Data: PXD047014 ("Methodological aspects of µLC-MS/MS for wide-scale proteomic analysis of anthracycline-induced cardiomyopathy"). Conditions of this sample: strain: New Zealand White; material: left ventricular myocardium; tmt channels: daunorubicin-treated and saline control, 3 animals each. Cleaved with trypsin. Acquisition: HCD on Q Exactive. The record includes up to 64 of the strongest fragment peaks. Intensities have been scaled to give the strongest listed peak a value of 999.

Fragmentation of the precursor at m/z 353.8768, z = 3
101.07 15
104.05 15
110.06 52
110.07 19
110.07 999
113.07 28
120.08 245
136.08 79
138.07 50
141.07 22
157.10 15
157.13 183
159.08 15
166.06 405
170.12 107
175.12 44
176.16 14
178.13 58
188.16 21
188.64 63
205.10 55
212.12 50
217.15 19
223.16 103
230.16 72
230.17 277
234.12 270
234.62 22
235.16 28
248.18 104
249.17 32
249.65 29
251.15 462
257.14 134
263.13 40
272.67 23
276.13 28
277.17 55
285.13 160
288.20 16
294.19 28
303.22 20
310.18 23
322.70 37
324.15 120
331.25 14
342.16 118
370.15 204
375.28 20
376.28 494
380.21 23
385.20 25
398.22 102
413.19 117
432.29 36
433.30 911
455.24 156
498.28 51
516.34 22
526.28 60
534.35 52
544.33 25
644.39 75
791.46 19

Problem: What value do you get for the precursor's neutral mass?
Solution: 1058.609 Da, found by subtracting 1.00728 from the m/z and multiplying the difference by 3.

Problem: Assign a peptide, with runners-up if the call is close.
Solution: IHFGATGK(tmt)
Posterior probability: 99%

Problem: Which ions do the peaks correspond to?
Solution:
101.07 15 ?
104.05 15 ?
110.06 52 ?
110.07 19 ?
110.07 999 Imm-H
113.07 28 ?
120.08 245 Imm-F
136.08 79 ?
138.07 50 ?
141.07 22 TG-H2O internal
157.10 15 ?
157.13 183 ?
159.08 15 TG internal
166.06 405 ?
170.12 107 ?
175.12 44 ?
176.16 14 ?
178.13 58 ?
188.16 21 ?
188.64 63 y1++
205.10 55 FG internal
212.12 50 ?
217.15 19 y2++
223.16 103 a2
230.16 72 ?
230.17 277 intact tag
234.12 270 ?
234.62 22 ?
235.16 28 ?
248.18 104 ?
249.17 32 ?
249.65 29 ?
251.15 462 b2
257.14 134 HF-CO internal
263.13 40 ?
272.67 23 ?
276.13 28 FGA internal
277.17 55 ?
285.13 160 HF internal
288.20 16 ?
294.19 28 y4-H2O++
303.22 20 ?
310.18 23 ?
322.70 37 y5-H2O++
324.15 120 ?
331.25 14 ?
342.16 118 HFG internal
370.15 204 ?
375.28 20 ?
376.28 494 y1
380.21 23 b3-H2O
385.20 25 ?
398.22 102 b3
413.19 117 HFGA internal
432.29 36 ?
433.30 911 y2
455.24 156 b4
498.28 51 a5
516.34 22 y3-H2O
526.28 60 b5
534.35 52 y3
544.33 25 ?
644.39 75 y5-H2O
791.46 19 y6-H2O